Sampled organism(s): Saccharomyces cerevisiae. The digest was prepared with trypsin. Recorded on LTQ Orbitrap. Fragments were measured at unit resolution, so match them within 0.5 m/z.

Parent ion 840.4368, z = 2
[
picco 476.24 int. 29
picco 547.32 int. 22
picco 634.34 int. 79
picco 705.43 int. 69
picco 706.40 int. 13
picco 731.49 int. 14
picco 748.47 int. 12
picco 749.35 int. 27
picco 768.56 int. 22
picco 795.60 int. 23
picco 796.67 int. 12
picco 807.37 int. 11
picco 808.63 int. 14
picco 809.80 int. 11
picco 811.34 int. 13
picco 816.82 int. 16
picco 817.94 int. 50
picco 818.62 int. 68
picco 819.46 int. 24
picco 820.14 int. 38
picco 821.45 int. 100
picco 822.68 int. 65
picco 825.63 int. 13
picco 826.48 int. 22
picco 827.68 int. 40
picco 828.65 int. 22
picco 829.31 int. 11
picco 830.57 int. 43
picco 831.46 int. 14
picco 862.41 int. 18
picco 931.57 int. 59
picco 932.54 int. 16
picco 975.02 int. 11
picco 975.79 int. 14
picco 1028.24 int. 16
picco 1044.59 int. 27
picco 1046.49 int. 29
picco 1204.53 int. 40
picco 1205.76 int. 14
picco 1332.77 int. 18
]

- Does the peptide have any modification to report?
  Yes. The peptide carries the following: carbamidomethylation on C5.

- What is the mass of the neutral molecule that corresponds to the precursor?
  Take the m/z, subtract 1.00728, multiply what remains by 2, and you get 1678.859 Da.

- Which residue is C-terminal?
  Arginine, symbol R.

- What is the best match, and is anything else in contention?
  SPYQC[Carbamidomethyl]IILASAGLMR (99%)

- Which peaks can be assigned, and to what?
  634.34 y6 | 705.43 y7 | 818.62 y8 | 931.57 y9 | 1204.53 y11 or b11 | 476.24 b4 or y4 | 1046.49 b9 | 1044.59 y10 | 749.35 b6 | 819.46 y8 13C | 547.32 y5 | 862.41 b7 | 1332.77 y12 | 932.54 y9 13C | 706.40 y7 13C | 748.47 y13^2

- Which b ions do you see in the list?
  b6, b7 and b9.

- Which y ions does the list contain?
  y5, y6, y7, y8, y9, y10, y12 and y13.

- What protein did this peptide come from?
  Porphobilinogen deaminase (HEM3, P28789), residues 171 to 185.

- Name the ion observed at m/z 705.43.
  The ion y7 accounts for m/z 705.43: the last 7 residues (ASAGLMR), charge 1+.